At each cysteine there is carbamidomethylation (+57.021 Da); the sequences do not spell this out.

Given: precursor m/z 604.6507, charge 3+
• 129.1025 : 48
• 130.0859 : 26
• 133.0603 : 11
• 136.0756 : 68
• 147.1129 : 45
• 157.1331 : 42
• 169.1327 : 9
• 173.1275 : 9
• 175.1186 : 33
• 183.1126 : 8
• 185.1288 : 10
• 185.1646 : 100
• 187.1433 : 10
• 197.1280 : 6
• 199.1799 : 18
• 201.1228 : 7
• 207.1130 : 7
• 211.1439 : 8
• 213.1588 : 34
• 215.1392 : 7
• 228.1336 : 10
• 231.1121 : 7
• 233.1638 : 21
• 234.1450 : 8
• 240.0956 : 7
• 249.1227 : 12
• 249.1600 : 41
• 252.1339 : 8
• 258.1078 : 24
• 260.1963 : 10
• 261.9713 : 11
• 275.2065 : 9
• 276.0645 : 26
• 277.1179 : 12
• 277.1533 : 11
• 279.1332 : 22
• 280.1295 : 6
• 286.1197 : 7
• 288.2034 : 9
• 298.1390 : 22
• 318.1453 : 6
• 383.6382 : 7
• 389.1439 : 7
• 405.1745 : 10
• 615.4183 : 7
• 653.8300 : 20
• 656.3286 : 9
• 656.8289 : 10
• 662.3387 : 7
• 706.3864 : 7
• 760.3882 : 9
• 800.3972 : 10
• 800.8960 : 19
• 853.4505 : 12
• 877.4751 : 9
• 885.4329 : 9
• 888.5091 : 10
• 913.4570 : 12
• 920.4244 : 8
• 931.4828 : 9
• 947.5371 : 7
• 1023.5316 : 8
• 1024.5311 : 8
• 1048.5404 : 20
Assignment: IVFEQFCGTDNLLKK, secure, 99%
Modifications: only the fixed ones; Elemental formula: C82H130N20O24S; Precursor error: +0.8 ppm; Matched intensity: 35%; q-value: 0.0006; Protein: G protein-coupled receptor kinase (TRIADDRAFT_28308, B3S3B4); Protein positions: 65-79; Observed mass: 1810.930 Da; Residues the ladder does not order: I1-V2, F3-E4, Q5-F6, G8-D10, N11-L13
Interpreted peaks:
• 129.1025 : 48 y1-H2O+
• 130.0859 : 26 y1-NH3+
• 133.0603 : 11 unassigned
• 136.0756 : 68 unassigned
• 147.1129 : 45 y1+
• 157.1331 : 42 unassigned
• 169.1327 : 9 unassigned
• 173.1275 : 9 unassigned
• 175.1186 : 33 unassigned
• 183.1126 : 8 unassigned
• 185.1288 : 10 unassigned
• 185.1646 : 100 a2+
• 187.1433 : 10 unassigned
• 197.1280 : 6 unassigned
• 199.1799 : 18 unassigned
• 201.1228 : 7 unassigned
• 207.1130 : 7 unassigned
• 211.1439 : 8 unassigned
• 213.1588 : 34 b2+
• 215.1392 : 7 unassigned
• 228.1336 : 10 unassigned
• 231.1121 : 7 unassigned
• 233.1638 : 21 unassigned
• 234.1450 : 8 unassigned
• 240.0956 : 7 unassigned
• 249.1227 : 12 unassigned
• 249.1600 : 41 unassigned
• 252.1339 : 8 unassigned
• 258.1078 : 24 unassigned
• 260.1963 : 10 unassigned
• 261.9713 : 11 unassigned
• 275.2065 : 9 y2+
• 276.0645 : 26 unassigned
• 277.1179 : 12 unassigned
• 277.1533 : 11 unassigned
• 279.1332 : 22 unassigned
• 280.1295 : 6 unassigned
• 286.1197 : 7 unassigned
• 288.2034 : 9 unassigned
• 298.1390 : 22 unassigned
• 318.1453 : 6 unassigned
• 383.6382 : 7 unassigned
• 389.1439 : 7 unassigned
• 405.1745 : 10 FEQ internal
• 615.4183 : 7 y5+
• 653.8300 : 20 y11-NH3++
• 656.3286 : 9 unassigned
• 656.8289 : 10 unassigned
• 662.3387 : 7 y11++
• 706.3864 : 7 unassigned
• 760.3882 : 9 unassigned
• 800.3972 : 10 y13++
• 800.8960 : 19 y13++ 13C
• 853.4505 : 12 unassigned
• 877.4751 : 9 unassigned
• 885.4329 : 9 unassigned
• 888.5091 : 10 y8+
• 913.4570 : 12 unassigned
• 920.4244 : 8 unassigned
• 931.4828 : 9 unassigned
• 947.5371 : 7 unassigned
• 1023.5316 : 8 unassigned
• 1024.5311 : 8 unassigned
• 1048.5404 : 20 y9+

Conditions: The sample was taken from Trichoplax sp. H2. Experimental condition: material: whole animals. The peptides result from digestion with trypsin. Acquired on Q Exactive with HCD.